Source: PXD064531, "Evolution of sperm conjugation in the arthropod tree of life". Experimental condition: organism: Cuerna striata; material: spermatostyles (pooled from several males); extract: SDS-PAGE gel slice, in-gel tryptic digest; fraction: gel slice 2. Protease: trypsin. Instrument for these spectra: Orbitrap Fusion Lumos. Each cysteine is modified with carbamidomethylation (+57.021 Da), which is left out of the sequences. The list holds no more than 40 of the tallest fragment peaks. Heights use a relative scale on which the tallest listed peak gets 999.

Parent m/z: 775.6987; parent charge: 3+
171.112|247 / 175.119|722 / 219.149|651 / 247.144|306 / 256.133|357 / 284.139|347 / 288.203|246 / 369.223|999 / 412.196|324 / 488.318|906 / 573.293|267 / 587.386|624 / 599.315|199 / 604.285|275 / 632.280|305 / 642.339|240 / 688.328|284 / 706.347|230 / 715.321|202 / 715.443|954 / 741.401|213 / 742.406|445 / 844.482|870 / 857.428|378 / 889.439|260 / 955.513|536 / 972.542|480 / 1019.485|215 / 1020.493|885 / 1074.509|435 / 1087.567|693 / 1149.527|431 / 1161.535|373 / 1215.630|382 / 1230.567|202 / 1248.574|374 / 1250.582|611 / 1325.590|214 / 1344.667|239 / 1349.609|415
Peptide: PWQGYM[+15.9949]TTEQDQEQVTVLR (confidence 99%)
Elemental formula: C100H153N27O35S
Monoisotopic mass: 2324.0743 Da
Mass error: -0.0 ppm
Measured neutral mass: 2324.074 Da
Order not shown by the fragments: P1-W2, G4-Y5, M6-T8, T16-V17
Ions assigned: 175.12 = y1, 284.14 = b2, 288.20 = y2, 412.20 = b3, 488.32 = y4, 587.39 = y5, 599.32 = y10-H2O²⁺, 604.29 = a5, 632.28 = b5, 715.32 = b6-CH4SO, 715.44 = y6, 844.48 = y7, 955.51 = y8-NH3, 972.54 = y8, 1087.57 = y9, 1215.63 = y10, 1344.67 = y11